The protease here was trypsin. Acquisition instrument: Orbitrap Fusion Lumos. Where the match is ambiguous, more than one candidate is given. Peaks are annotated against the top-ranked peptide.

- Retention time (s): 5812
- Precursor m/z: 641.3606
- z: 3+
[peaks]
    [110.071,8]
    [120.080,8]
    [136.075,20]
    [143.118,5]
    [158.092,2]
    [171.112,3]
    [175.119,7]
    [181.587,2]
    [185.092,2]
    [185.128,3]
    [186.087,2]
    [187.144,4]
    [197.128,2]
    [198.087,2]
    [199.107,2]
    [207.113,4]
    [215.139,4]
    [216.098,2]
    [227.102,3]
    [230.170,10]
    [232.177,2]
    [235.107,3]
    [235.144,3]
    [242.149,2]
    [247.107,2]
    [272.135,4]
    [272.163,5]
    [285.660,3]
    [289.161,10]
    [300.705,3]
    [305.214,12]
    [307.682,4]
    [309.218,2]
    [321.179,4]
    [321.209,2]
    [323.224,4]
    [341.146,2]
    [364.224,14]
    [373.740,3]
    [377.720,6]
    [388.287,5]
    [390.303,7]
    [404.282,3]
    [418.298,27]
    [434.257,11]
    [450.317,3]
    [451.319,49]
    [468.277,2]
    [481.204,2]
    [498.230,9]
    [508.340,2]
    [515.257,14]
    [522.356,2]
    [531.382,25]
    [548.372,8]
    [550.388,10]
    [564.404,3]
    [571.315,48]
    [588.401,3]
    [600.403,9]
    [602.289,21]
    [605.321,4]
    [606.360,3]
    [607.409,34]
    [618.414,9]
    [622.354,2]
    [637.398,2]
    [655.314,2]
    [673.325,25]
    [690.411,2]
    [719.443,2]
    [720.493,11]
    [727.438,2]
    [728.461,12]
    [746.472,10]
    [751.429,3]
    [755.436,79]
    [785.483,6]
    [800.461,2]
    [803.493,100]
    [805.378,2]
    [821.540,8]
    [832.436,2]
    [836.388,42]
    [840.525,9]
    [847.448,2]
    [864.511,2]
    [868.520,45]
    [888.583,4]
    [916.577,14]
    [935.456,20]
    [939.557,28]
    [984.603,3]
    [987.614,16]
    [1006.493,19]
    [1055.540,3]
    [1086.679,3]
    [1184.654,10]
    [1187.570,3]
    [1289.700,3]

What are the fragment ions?
ion	m/z
Imm-Y	136.075
internal GL-28	143.118
y1-17	158.092
internal GL	171.112
y1	175.119
internal SP	185.092
internal LA	185.128
internal QG	186.087
internal SQ-18	198.087
internal PE-28	199.107
internal YA-28	207.113
internal SQ	216.098
internal PE	227.102
internal YA	235.107
internal GLA	242.149
y2-17	272.135
y2	289.161
intact tag	305.214
internal PEN	341.146
a1	390.303
b1	418.298
y4-17	498.230
y4	515.257
b2	531.382
b3-18	600.403
y5	602.289
b3	618.414
y6-18	655.314
y6	673.325
b4-18	728.461
b4	746.472
b5-18	785.483
b5	803.493
y7	836.388
a6	888.583
b6	916.577
y8	935.456
b7	987.614
y9	1006.493
b8	1086.679

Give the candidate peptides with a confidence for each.
(tmtpro)-LLSQGLAVYASPENR (prob. 99%)
Another precursor seems to contribute: (tmtpro)-EHALLAYTLGVK(tmtpro) (3+, m/z 641.72): y1 451.319, y2 550.388, b2 571.315, y3 607.409, y4 720.493, b4 755.436, y5 821.540, b5 868.520, b6 939.557, y6 984.603